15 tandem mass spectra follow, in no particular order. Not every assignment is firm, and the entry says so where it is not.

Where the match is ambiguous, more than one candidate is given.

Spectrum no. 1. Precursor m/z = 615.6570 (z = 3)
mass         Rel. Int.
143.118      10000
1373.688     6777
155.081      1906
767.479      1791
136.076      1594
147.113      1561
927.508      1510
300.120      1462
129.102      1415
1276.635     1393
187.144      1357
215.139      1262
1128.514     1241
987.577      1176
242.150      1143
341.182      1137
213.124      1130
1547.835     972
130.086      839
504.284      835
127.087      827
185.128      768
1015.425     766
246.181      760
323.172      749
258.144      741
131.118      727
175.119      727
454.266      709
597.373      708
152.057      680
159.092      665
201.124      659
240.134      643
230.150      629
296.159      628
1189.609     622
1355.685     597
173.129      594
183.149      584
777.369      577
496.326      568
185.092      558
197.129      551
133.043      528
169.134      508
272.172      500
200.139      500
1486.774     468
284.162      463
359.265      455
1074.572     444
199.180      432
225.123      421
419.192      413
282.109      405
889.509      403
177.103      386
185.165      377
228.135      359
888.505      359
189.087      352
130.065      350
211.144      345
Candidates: {"[Carbamidomethyl]-LSTLPSDFC[Carbamidomethyl]GLTHLVK": "likely, 70%"}
Measured neutral mass: 1843.949 Da
Peak assignments: [(143.118, "a1"), (1373.688, "y12"), (767.479, "y7"), (147.113, "y1"), (927.508, "y8"), (300.120, "internal PSD"), (129.102, "y1-H2O"), (1276.635, "y11"), (187.144, "internal TL-CO"), (215.139, "internal TL"), (341.182, "b3-H2O"), (130.086, "y1-NH3"), (246.181, "y2"), (258.144, "b2"), (454.266, "b4-H2O"), (597.373, "y5"), (240.134, "b2-H2O"), (230.150, "a2"), (1189.609, "y10"), (1355.685, "y12-H2O"), (183.149, "internal LP-CO"), (496.326, "y4"), (185.092, "internal PS"), (197.129, "internal TL-H2O"), (133.043, "imm. C(cam)"), (1486.774, "y13"), (359.265, "y3"), (1074.572, "y9"), (282.109, "internal PSD-H2O"), (189.087, "internal ST"), (211.144, "internal LP")]

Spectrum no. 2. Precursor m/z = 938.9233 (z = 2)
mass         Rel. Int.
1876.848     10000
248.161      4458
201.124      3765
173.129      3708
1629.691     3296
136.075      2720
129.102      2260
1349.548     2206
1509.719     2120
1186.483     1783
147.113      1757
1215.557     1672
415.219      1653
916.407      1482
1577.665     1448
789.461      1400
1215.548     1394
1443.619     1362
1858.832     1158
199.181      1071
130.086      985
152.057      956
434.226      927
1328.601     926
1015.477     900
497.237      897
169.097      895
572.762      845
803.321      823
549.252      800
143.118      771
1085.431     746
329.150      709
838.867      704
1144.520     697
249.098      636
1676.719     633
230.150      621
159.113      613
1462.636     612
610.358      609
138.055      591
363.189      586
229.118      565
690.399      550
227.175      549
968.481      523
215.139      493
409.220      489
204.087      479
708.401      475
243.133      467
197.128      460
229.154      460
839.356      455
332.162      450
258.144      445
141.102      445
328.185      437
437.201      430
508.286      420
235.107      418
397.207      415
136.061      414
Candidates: {"SIVDLYTGNVEDDADTK with a sodium ion in place of a proton (+21.982 Da); the site is not settled": "very likely, 90%"}
Protein match: ERO1-like protein beta (Ero1b, Q8R2E9) | Measured neutral mass: 1875.832 Da
Peak assignments: [(1876.848, "precursor"), (248.161, "y2"), (201.124, "b2"), (173.129, "a2"), (1629.691, "b15"), (136.075, "imm. Y"), (129.102, "y1-H2O"), (1349.548, "y12"), (1186.483, "y11"), (147.113, "y1"), (415.219, "b4"), (1577.665, "y14"), (1443.619, "b13"), (130.086, "y1-NH3"), (434.226, "y4"), (1328.601, "b12"), (549.252, "y5"), (1085.431, "y10"), (838.867, "y15++"), (1676.719, "y15"), (230.150, "y2-H2O"), (1462.636, "y13"), (363.189, "y3"), (229.118, "internal DL"), (328.185, "internal IVD"), (397.207, "b4-H2O")]

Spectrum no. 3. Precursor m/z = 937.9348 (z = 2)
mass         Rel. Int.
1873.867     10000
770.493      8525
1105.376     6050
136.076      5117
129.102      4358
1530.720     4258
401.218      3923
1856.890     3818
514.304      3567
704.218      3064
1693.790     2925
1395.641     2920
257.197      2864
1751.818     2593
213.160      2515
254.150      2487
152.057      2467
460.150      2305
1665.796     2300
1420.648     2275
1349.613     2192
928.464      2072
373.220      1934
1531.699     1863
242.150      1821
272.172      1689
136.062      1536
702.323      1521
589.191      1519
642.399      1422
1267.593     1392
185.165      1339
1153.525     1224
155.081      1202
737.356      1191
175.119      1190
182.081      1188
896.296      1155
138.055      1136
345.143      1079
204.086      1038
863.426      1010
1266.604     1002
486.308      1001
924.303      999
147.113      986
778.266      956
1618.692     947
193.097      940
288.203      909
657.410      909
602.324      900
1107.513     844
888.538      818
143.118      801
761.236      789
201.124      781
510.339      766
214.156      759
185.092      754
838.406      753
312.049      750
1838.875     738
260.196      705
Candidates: {"KKPGVFIPSC[Carbamidomethyl]DEDGYY": "very likely, 90%"}
Mods: carbamidomethylation on C10 | Calculated mass: 1873.8557 Da | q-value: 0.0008 | Protein match: Testican-2 (Spock2, Q9ER58) | Measured neutral mass: 1873.855 Da | Peptide ends: one end was not made by the enzyme | Residues whose order the peaks leave open: P3-V5, P8-D13
Peak assignments: [(770.493, "b7"), (1105.376, "y9"), (136.076, "imm. Y"), (1530.720, "b14"), (401.218, "internal PGVF"), (514.304, "internal PGVFI"), (704.218, "internal PSC[Carbamidomethyl]DED"), (1693.790, "b15"), (257.197, "b2"), (254.150, "internal PGV"), (460.150, "internal PSC[Carbamidomethyl]D"), (1665.796, "a15"), (589.191, "internal PSC[Carbamidomethyl]DE"), (737.356, "b13++"), (182.081, "y1"), (345.143, "y2"), (657.410, "b6"), (510.339, "b5")]

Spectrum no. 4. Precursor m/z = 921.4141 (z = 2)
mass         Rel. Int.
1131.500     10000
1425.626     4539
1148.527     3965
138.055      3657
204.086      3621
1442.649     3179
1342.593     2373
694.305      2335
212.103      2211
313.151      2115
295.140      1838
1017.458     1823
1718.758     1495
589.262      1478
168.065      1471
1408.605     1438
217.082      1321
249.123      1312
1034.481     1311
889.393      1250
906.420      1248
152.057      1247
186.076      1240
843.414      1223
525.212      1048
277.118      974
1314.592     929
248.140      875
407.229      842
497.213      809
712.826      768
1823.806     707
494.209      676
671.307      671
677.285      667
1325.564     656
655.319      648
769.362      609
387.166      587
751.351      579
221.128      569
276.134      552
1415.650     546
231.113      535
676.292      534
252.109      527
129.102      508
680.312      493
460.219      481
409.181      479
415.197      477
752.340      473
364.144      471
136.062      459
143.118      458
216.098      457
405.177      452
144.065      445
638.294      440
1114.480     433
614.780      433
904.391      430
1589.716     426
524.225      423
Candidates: {"QFEHLNHQNPNTFES": "near certain, 99%"}
Mods: none | Calculated mass: 1840.8129 Da | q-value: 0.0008 | Protein match: Nucleobindin-2 (Nucb2, P81117) | Measured neutral mass: 1840.814 Da | Peptide ends: one end was not made by the enzyme | Residues whose order the peaks leave open: Q1-F2, H4-L5, P10-N11, T12-S15
Peak assignments: [(1131.500, "b9-NH3"), (1148.527, "b9"), (1442.649, "b12-H2O"), (1342.593, "b11-NH3"), (694.305, "y6"), (212.103, "internal NP"), (313.151, "internal PNT"), (295.140, "internal PNT-H2O"), (1017.458, "b8-NH3"), (1718.758, "b14-H2O"), (589.262, "internal PNTFE"), (217.082, "y2-H2O"), (249.123, "internal TF"), (1034.481, "b8"), (889.393, "b7-NH3"), (906.420, "b7"), (525.212, "b4-NH3"), (277.118, "internal FE"), (248.140, "a2"), (494.209, "internal NHQN"), (671.307, "b11-H2O++"), (655.319, "b5"), (769.362, "b6"), (387.166, "b3-H2O"), (751.351, "b6-H2O"), (221.128, "internal TF-CO"), (276.134, "b2"), (231.113, "internal TF-H2O"), (676.292, "y6-H2O"), (252.109, "internal NH"), (680.312, "b11++"), (460.219, "internal PNTF"), (752.340, "b6-NH3"), (216.098, "internal NT"), (405.177, "b3"), (638.294, "b5-NH3"), (614.780, "b10-NH3++"), (1589.716, "b13-H2O"), (524.225, "b4-H2O")]

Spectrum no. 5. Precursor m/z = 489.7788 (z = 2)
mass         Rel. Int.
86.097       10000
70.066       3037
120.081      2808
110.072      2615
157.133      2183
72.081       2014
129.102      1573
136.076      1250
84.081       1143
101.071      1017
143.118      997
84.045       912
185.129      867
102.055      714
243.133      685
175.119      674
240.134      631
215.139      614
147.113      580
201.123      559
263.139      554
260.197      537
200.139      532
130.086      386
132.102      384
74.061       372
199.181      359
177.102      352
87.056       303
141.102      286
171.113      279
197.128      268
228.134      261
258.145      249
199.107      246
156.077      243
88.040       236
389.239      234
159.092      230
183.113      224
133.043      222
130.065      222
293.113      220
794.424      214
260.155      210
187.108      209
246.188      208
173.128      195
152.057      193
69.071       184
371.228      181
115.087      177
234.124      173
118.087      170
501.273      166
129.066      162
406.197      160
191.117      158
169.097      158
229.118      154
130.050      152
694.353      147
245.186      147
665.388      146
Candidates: {"ALEYIEKL": "likely, 65%"}
Measured neutral mass: 977.543 Da
Peak assignments: [(86.097, "imm. L/I"), (157.133, "a2"), (136.076, "imm. Y"), (84.081, "imm. K-NH3"), (84.045, "imm. E-H2O"), (185.129, "b2"), (102.055, "imm. E"), (260.197, "y2"), (132.102, "y1"), (389.239, "y3"), (794.424, "y6"), (371.228, "y3-H2O"), (406.197, "internal LEY"), (665.388, "y5")]

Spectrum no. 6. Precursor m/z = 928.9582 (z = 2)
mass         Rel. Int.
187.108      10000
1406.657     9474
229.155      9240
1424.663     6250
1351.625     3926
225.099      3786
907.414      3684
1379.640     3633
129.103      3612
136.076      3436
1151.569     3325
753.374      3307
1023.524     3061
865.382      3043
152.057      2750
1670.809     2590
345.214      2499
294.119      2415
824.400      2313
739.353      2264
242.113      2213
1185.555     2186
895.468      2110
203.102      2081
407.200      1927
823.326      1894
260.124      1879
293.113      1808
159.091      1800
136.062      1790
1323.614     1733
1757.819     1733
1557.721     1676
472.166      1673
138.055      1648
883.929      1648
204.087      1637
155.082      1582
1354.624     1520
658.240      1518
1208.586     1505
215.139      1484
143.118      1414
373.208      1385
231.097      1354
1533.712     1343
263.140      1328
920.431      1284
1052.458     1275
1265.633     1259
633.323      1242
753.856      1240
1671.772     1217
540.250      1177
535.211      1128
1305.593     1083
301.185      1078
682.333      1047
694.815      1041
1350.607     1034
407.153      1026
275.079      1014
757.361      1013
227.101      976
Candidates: {"KGPEAAGAAAAQQGGYEIPA": "very likely, 85%"}
Mods: none | Calculated mass: 1855.9064 Da | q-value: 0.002 | Protein match: Kinesin light chain 3 (Klc3, Q91W40) | Measured neutral mass: 1855.902 Da | Peptide ends: one end was not made by the enzyme | Residues whose order the peaks leave open: K1-G2, P3-A9, Y16-E17, P19-A20
Peak assignments: [(187.108, "y2"), (136.076, "imm. Y"), (1151.569, "b13"), (753.374, "b9"), (1023.524, "b12"), (1670.809, "b18"), (895.468, "b11"), (1557.721, "b17"), (1208.586, "b14"), (920.431, "precursor-NH3++"), (1265.633, "b15"), (633.323, "b15++"), (1671.772, "y18"), (407.153, "internal GGYE")]

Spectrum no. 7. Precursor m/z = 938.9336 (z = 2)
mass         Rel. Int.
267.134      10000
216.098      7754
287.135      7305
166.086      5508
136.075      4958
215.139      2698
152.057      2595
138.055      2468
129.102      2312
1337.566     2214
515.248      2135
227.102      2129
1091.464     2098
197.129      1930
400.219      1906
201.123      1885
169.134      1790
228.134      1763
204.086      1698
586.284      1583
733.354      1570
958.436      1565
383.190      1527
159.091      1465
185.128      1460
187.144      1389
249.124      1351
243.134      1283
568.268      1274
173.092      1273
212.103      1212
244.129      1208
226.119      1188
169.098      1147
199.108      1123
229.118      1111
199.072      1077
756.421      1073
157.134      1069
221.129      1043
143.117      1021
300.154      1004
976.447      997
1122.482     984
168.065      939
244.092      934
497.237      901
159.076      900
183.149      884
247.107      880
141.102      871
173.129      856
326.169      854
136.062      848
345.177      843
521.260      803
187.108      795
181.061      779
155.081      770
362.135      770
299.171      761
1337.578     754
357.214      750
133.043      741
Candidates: {"SQALDAFDGADYTAAITF": "near certain, 99%"}
Mods: none | Calculated mass: 1875.8527 Da | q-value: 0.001 | Protein match: DnaJ homolog subfamily C member 3 (Dnajc3, Q91YW3) | Measured neutral mass: 1875.853 Da | Peptide ends: one end was not made by the enzyme | Residues whose order the peaks leave open: S1-Q2, D8-A10, Y12-I16
Peak assignments: [(267.134, "y2"), (216.098, "b2"), (287.135, "b3"), (166.086, "y1"), (136.075, "imm. Y"), (215.139, "internal IT"), (1337.566, "b13-H2O"), (515.248, "b5"), (1091.464, "b11"), (197.129, "internal IT-H2O"), (400.219, "b4"), (201.123, "internal LD-CO"), (586.284, "b6"), (733.354, "b7"), (958.436, "b10-H2O"), (383.190, "b4-NH3"), (185.128, "internal AL"), (187.144, "internal IT-CO"), (249.124, "y2-H2O"), (568.268, "b6-H2O"), (173.092, "internal TA"), (244.129, "internal TAA"), (226.119, "internal TAA-H2O"), (229.118, "internal LD"), (199.072, "b2-NH3"), (157.134, "internal AL-CO"), (300.154, "internal ALD"), (976.447, "b10"), (244.092, "internal DGA"), (497.237, "b5-H2O"), (155.081, "internal TA-H2O"), (357.214, "internal TAAI")]

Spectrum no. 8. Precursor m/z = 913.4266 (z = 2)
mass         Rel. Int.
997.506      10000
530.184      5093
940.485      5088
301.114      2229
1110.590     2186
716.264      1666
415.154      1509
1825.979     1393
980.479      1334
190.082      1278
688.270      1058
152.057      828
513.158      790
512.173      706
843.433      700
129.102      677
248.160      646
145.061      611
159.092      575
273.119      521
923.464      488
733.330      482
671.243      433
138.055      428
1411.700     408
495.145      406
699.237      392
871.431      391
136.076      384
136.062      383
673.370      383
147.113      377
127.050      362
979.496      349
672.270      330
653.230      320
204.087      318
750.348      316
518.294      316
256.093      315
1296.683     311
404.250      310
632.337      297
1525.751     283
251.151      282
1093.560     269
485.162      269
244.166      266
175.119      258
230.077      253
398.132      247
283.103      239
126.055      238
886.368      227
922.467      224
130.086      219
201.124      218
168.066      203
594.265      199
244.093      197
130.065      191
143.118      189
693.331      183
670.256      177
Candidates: {"[Carbamidomethyl]-DQNDWIGPPNNNGVTK": "toss-up, 55%", "D[Carbamidomethyl]QNDWIGPPNNNGVTK": "long shot, 15%"}
Measured neutral mass: 1824.839 Da
Peak assignments (first sequence): [(997.506, "y10"), (530.184, "b4"), (940.485, "y9"), (301.114, "b2"), (1110.590, "y11"), (716.264, "b5"), (415.154, "b3"), (980.479, "y10-NH3"), (688.270, "a5"), (513.158, "b4-NH3"), (512.173, "b4-H2O"), (843.433, "y8"), (129.102, "y1-H2O"), (248.160, "y2"), (145.061, "a1"), (159.092, "imm. W"), (273.119, "a2"), (923.464, "y9-NH3"), (1411.700, "y13"), (699.237, "b5-NH3"), (147.113, "y1"), (979.496, "y10-H2O"), (518.294, "y5"), (404.250, "y4"), (632.337, "y6"), (1525.751, "y14"), (1093.560, "y11-NH3"), (230.077, "internal ND"), (398.132, "b3-NH3"), (283.103, "b2-H2O"), (886.368, "b7"), (922.467, "y9-H2O"), (130.086, "y1-NH3"), (201.124, "internal VT"), (594.265, "internal PPNNNG")]

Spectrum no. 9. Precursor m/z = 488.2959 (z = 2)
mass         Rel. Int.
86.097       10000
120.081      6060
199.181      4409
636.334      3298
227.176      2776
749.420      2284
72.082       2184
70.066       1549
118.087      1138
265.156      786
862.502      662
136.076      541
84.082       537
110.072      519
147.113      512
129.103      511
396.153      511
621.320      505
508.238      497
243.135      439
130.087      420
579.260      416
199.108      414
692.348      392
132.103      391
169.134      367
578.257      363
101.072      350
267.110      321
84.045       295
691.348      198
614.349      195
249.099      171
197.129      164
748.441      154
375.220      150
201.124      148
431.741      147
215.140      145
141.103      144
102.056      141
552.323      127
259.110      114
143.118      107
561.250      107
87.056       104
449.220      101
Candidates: {"IIIPEIQK plus a sodium ion in place of a proton (+21.982 Da), site not determined": "likely, 80%", "LLLDNFLK": "long shot, 10%"}
Measured neutral mass: 974.577 Da
Peak assignments (first sequence): [(86.097, "imm. L/I"), (199.181, "a2"), (636.334, "y5"), (227.176, "b2"), (749.420, "y6"), (70.066, "imm. P"), (862.502, "y7"), (84.082, "imm. K-NH3"), (147.113, "y1"), (129.103, "y1-H2O"), (130.087, "y1-NH3"), (101.072, "imm. Q"), (84.045, "imm. Q-NH3")]

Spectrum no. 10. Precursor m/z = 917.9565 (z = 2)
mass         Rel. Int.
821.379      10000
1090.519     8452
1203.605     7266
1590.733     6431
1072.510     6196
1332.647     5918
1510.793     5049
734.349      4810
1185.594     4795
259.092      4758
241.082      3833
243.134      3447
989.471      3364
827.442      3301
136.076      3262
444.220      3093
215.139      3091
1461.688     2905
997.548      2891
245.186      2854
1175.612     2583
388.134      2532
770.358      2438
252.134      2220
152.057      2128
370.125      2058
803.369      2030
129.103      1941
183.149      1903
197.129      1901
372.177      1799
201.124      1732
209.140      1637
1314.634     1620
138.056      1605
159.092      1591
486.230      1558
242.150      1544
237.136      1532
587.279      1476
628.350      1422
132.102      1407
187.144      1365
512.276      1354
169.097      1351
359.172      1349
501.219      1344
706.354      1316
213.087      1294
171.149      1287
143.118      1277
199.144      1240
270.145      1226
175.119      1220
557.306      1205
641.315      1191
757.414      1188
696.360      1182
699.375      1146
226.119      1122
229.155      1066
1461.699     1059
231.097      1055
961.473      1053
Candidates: {"DRDVTFSPATIEEELI": "near certain, 99%"}
Mods: none | Calculated mass: 1833.8996 Da | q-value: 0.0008 | Protein match: Mesencephalic astrocyte-derived neurotrophic factor (Manf, Q9CXI5) | Measured neutral mass: 1833.898 Da | Peptide ends: one end was not made by the enzyme | Residues whose order the peaks leave open: D1-V4, P8-A9
Peak assignments: [(821.379, "b7"), (1090.519, "b10"), (1203.605, "b11"), (1590.733, "b14"), (1072.510, "b10-H2O"), (1332.647, "b12"), (734.349, "b6"), (1185.594, "b11-H2O"), (259.092, "internal EE"), (241.082, "internal EE-H2O"), (243.134, "internal IE"), (989.471, "b9"), (215.139, "internal TI"), (1461.688, "b13"), (245.186, "y2"), (1175.612, "a11"), (388.134, "internal EEE"), (252.134, "internal PAT-H2O"), (370.125, "internal EEE-H2O"), (803.369, "b7-H2O"), (197.129, "internal TI-H2O"), (372.177, "internal IEE"), (201.124, "internal VT"), (1314.634, "b12-H2O"), (486.230, "b4"), (587.279, "b5"), (132.102, "y1"), (187.144, "internal TI-CO"), (512.276, "internal PATIE"), (169.097, "internal PA"), (359.172, "a3"), (501.219, "internal IEEE"), (706.354, "a6"), (270.145, "internal PAT"), (641.315, "internal PATIEE"), (231.097, "internal EE-CO"), (961.473, "a9")]

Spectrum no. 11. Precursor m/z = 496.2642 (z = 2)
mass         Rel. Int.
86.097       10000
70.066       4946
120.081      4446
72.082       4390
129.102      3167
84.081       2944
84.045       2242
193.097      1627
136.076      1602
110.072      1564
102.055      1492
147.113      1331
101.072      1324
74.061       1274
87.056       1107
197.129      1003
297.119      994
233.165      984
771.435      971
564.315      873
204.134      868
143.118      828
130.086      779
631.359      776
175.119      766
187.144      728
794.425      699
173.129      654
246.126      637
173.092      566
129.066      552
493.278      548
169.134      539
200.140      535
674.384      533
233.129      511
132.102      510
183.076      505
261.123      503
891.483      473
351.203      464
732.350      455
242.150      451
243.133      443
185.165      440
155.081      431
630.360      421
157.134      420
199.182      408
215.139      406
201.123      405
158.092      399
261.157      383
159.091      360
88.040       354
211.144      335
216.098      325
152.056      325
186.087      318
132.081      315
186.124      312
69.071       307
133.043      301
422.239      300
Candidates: {"EANLAAAFGK": "very likely, 95%"}
Mods: none | Calculated mass: 990.5134 Da | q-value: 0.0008 | Protein match: Dihydrolipoyl dehydrogenase, mitochondrial (Dld, O08749) | Measured neutral mass: 990.514 Da | Residues whose order the peaks leave open: E1-L4
Peak assignments: [(86.097, "imm. L/I"), (120.081, "imm. F"), (129.102, "y1-H2O"), (84.081, "imm. K-NH3"), (84.045, "imm. E-H2O"), (102.055, "a1"), (147.113, "y1"), (87.056, "imm. N"), (297.119, "b3-H2O"), (564.315, "y6"), (204.134, "y2"), (130.086, "y1-NH3"), (173.092, "a2"), (493.278, "y5"), (183.076, "b2-H2O"), (351.203, "y3"), (186.124, "y2-H2O"), (422.239, "y4")]

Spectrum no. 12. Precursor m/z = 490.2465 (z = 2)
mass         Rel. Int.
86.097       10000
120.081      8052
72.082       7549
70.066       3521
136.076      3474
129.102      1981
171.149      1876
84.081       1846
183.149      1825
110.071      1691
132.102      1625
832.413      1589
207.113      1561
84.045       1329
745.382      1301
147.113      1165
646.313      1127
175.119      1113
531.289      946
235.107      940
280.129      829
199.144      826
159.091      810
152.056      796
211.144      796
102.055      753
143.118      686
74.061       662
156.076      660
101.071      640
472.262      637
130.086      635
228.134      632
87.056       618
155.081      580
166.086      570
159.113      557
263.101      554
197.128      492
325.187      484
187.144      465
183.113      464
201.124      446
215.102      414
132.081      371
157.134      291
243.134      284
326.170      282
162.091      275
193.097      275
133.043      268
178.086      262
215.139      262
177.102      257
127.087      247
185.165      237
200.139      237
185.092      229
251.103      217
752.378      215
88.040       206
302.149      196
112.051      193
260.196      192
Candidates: {"FSVDNLER": "likely, 75%"}
Measured neutral mass: 978.478 Da
Peak assignments: [(86.097, "imm. L/I"), (120.081, "imm. F"), (72.082, "imm. V"), (832.413, "y7"), (207.113, "a2"), (84.045, "imm. E-H2O"), (745.382, "y6"), (646.313, "y5"), (175.119, "y1"), (531.289, "y4"), (235.107, "b2"), (102.055, "imm. E"), (228.134, "internal NL"), (87.056, "imm. N"), (215.102, "internal VD"), (243.134, "internal LE"), (215.139, "internal LE-CO"), (200.139, "internal NL-CO"), (88.040, "imm. D")]

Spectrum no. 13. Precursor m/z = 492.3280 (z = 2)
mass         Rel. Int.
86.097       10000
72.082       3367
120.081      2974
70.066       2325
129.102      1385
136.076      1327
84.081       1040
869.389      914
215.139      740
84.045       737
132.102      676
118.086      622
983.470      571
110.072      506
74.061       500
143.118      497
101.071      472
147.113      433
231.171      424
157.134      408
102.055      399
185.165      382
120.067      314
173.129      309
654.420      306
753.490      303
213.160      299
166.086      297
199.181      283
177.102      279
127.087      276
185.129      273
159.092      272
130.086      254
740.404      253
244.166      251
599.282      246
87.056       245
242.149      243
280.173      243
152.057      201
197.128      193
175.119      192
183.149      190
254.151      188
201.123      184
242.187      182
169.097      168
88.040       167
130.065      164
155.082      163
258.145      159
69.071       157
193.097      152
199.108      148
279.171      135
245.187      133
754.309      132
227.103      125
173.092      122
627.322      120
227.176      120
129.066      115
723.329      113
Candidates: {"KIGEILVLV": "toss-up, 45%"}
Measured neutral mass: 982.641 Da
Peak assignments: [(86.097, "imm. L/I"), (72.082, "imm. V"), (84.081, "imm. K-NH3"), (84.045, "imm. E-H2O"), (118.086, "y1"), (231.171, "y2"), (102.055, "imm. E"), (654.420, "b6"), (753.490, "b7"), (213.160, "y2-H2O"), (242.187, "b2")]

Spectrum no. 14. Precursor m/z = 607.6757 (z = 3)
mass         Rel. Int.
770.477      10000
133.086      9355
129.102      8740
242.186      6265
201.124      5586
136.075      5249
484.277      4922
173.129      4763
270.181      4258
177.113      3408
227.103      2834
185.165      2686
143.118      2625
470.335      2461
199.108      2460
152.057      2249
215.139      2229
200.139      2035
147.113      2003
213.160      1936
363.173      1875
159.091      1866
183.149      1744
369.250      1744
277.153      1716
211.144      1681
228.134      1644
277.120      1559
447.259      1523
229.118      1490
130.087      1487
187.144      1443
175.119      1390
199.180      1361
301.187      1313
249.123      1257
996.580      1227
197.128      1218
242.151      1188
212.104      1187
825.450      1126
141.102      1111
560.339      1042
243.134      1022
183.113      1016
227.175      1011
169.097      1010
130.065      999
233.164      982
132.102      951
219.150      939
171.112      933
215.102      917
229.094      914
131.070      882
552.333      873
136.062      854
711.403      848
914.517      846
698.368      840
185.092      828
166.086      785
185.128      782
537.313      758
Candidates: {"[Carbamidomethyl]-VLVDINNPEPLIQTAK": "likely, 70%"}
Measured neutral mass: 1820.005 Da
Peak assignments: [(770.477, "y7"), (129.102, "a1"), (242.186, "a2"), (201.124, "y2-NH3"), (484.277, "b4"), (270.181, "b2"), (200.139, "y2-H2O"), (147.113, "y1"), (369.250, "b3"), (447.259, "y4"), (130.087, "y1-NH3"), (301.187, "y3-H2O"), (996.580, "y9"), (825.450, "b7"), (560.339, "y5"), (711.403, "b6")]

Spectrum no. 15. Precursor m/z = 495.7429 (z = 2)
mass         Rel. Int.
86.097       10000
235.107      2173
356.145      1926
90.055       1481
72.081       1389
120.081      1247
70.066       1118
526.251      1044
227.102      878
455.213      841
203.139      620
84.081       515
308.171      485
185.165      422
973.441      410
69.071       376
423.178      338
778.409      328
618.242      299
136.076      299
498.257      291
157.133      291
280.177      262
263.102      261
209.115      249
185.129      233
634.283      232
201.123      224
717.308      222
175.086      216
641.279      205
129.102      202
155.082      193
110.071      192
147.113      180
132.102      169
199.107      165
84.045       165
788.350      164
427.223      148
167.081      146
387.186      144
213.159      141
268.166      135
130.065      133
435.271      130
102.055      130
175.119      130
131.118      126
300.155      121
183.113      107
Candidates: {"DFPEEVAIA": "toss-up, 60%"}
Measured neutral mass: 989.471 Da
Peak assignments: [(86.097, "imm. L/I"), (235.107, "a2"), (356.145, "internal PEE"), (90.055, "y1"), (72.081, "imm. V"), (120.081, "imm. F"), (70.066, "imm. P"), (526.251, "internal PEEVA"), (227.102, "internal PE"), (455.213, "internal PEEV"), (203.139, "y2"), (618.242, "b5"), (263.102, "b2"), (185.129, "y2-H2O"), (717.308, "b6"), (199.107, "internal PE-CO"), (84.045, "imm. E-H2O"), (788.350, "b7"), (102.055, "imm. E"), (300.155, "internal EVA")]

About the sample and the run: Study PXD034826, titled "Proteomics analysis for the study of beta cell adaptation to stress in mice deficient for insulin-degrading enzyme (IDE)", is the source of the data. Taxonomy: Mus musculus. Enzyme: trypsin. Mass spectrometer used: timsTOF. Processing: isotope clusters collapsed and converted to charge 1; other peaks left as measured.